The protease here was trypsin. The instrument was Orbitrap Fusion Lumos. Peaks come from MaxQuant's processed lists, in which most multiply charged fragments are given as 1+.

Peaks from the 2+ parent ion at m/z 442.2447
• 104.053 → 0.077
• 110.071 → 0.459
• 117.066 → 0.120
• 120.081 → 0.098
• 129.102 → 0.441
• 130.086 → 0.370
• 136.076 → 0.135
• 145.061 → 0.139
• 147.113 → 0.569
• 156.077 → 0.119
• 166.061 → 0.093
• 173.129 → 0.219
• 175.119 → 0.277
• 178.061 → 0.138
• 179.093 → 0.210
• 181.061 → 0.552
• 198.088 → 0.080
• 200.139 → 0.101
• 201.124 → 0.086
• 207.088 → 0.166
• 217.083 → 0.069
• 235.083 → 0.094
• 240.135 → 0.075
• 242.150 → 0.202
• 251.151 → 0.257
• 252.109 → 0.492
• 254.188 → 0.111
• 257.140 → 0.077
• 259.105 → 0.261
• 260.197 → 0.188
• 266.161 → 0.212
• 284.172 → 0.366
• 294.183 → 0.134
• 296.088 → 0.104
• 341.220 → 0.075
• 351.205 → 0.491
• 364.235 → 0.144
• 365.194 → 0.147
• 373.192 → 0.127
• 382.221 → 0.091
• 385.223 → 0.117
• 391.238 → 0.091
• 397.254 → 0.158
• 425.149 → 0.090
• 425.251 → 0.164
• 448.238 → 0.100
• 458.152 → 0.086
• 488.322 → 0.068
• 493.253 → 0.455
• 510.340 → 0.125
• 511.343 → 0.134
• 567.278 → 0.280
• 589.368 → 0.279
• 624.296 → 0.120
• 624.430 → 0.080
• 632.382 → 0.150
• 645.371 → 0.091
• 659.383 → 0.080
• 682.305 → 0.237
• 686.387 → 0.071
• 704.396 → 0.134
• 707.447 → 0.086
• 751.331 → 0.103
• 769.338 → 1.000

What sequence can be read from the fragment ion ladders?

Precursor: m/z 442.2447; charge: 2+; neutral mass: 882.475 Da.

y series read C-terminus first; origin at water plus a proton (19.018):
y1 147.113: +128.095 = K
y2 260.197: +113.084 = L/I
y3 391.238: +131.041 = M
y5 632.382: +241.144 = a gap, perhaps L/I + Q
How far from the last y ion to MH+? 251.10 = a gap, perhaps H + N

For the b series, read from the N-terminus and start from a proton (1.007):
b2 252.109: +251.102 = a gap, perhaps H + N
b3 365.194: +113.085 = L/I
b4 493.253: +128.059 = Q
b5 624.296: +131.043 = M
Between the last b ion and the whole peptide (MH+ - H2O): 241.18 = a gap, perhaps K + L/I

The steps fix [251.102]LQMLK, where a mass stands for residues that they leave open. L stands for leucine or isoleucine, which have the same mass.

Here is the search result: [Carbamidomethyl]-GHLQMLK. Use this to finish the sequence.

251.102 = [Carbamidomethyl]-GH (calculated 251.102)
The whole peptide comes to 882.475 Da, against 882.475 measured.

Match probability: 85%
Fragment ions: y1 147.113, y2 260.197, y3 391.238, y5 632.382, y6^2 385.223, b2 252.109, b3 365.194, b4 493.253, b5 624.296, y1-H2O 129.102, y1-NH3 130.086, internal LQM 373.192, M immonium 104.053, H immonium 110.071